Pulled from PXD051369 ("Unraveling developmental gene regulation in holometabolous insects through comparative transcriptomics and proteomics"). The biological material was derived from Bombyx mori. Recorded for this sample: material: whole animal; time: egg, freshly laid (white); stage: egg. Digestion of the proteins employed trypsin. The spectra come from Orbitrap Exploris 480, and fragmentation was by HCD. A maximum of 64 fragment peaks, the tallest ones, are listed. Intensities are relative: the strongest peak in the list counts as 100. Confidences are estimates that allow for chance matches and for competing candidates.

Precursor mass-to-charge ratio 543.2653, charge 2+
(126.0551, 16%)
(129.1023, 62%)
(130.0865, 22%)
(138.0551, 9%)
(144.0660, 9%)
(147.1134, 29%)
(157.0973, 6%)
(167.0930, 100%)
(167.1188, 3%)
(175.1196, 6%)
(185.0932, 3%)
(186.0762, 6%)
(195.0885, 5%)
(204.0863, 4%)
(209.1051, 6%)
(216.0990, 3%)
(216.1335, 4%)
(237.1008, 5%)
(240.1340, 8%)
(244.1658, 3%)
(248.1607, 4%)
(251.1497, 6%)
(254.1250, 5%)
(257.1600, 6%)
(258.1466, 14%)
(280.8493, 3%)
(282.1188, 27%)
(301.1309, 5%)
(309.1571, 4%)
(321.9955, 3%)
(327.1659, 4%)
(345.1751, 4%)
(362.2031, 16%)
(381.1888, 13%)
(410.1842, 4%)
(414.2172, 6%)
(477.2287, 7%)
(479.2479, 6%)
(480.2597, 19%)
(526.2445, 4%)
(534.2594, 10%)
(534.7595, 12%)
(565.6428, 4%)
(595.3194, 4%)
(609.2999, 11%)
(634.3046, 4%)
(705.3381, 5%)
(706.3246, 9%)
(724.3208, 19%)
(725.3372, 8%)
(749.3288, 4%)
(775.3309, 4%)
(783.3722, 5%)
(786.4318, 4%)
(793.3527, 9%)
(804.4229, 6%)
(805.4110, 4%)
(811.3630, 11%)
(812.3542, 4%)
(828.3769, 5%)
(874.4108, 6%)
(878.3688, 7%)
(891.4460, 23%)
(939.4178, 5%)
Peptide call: H[+57.0215]SVVEDSQK - medium, 80% / [+57.0215]-HSVVEDSQK - very low, 5%
These differ only in where the modification sits.
Observed mass: 1084.516 Da
Peaks accounted for (first sequence): 129.1023 = y1-H2O; 130.0865 = y1-NH3; 147.1134 = y1; 167.0930 = a1; 216.0990 = int SQ; 254.1250 = a2; 257.1600 = y2-H2O; 258.1466 = y2-NH3; 282.1188 = b2; 345.1751 = y3-NH3; 362.2031 = y3; 381.1888 = b3; 477.2287 = y4; 480.2597 = b4; 534.2594 = precursor-H2O++; 534.7595 = precursor-NH3++; 609.2999 = b5; 705.3381 = y6; 706.3246 = b6-H2O; 724.3208 = b6; 793.3527 = b7-H2O; 804.4229 = y7; 811.3630 = b7; 874.4108 = y8-NH3; 891.4460 = y8; 939.4178 = b8